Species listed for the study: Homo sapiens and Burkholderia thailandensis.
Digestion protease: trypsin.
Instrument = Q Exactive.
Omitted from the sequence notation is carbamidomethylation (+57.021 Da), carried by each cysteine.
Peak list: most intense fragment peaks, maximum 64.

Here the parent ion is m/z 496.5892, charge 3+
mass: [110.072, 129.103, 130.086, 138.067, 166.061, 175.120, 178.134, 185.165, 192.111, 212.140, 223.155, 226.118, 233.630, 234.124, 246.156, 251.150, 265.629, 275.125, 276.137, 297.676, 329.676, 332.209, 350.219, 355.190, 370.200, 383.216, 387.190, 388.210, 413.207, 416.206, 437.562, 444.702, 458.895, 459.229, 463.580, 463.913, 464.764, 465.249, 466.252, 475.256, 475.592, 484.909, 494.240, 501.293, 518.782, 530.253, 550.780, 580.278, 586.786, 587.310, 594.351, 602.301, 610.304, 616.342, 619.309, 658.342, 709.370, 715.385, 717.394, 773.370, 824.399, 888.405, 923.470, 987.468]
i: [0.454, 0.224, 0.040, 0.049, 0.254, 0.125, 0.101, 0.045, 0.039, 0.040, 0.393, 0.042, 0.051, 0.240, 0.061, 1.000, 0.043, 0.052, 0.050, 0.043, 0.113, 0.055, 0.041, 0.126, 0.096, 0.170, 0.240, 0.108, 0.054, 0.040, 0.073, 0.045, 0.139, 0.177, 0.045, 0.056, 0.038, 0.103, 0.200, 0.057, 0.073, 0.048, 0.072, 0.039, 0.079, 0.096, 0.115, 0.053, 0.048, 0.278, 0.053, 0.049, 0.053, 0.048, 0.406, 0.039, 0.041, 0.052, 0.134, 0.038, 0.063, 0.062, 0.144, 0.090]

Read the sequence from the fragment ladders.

Precursor (3+) at m/z 496.5892: neutral mass 1486.746 Da.

The y ions, taken from the C-terminus, build up from water plus a proton (19.018):
y1 175.120: +156.102 = R
y2 246.156: +71.036 = A
y3 383.216: +137.060 = H
y4 530.253: +147.037 = M(+15.99)
y5 658.342: +128.089 = K
y6 773.370: +115.028 = D
y7 888.405: +115.035 = D
y8 987.468: +99.063 = V
MH+ - last y ion: 500.29 = a gap, not read here

The b series goes from the N-terminus, and its starting value is a proton (1.007):
b2 251.150: +250.143 = tentatively H + L/I, order unknown
b3 388.210: +137.060 = H
b4 501.293: +113.083 = L/I
b6 715.385: +214.092 = tentatively D + V, order unknown

Sequence with mass gaps: (250.143 Da)HLVDDKM[Oxidation]HAR. Each L may be isoleucine.

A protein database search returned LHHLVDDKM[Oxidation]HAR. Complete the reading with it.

250.143 Da is LH, whose residues add up to 250.143.
Total: 1486.746 Da calculated, 1486.746 Da from the precursor.

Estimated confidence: high
What each peak is:
  251.150 b2
  110.072 imm. H
  619.309 y10^2
  223.155 a2
  587.310 y10-CH4SO^2
  387.190 y6^2
  466.252 y4-CH4SO
  459.229 y11^3 M+1
  383.216 y3
  923.470 y8-CH4SO
  458.895 y11^3
  355.190 y6-CH4SO^2
  175.120 y1
  550.780 y9^2
  329.676 y5^2
  388.210 b3
  465.249 int. HLVD
  370.200 b3-H2O
  530.253 y4
  987.468 y8
  518.782 y9-CH4SO^2
  475.592 precursor-CH4SO^3 M+1
  494.240 y8^2
  824.399 y7-CH4SO
  888.405 y7
  246.156 y2
  475.256 precursor-CH4SO^3
  413.207 y10^3
  594.351 y5-CH4SO
  610.304 y10-H2O^2
  275.125 int. HH
  715.385 b6
  233.630 y4-CH4SO^2
  276.137 int. KM[Oxidation]
  444.702 y7^2
  265.629 y4^2
  297.676 y5-CH4SO^2
  350.219 int. HLV
  709.370 y6-CH4SO
  501.293 b4
  658.342 y5
  192.111 y3^2
  773.370 y6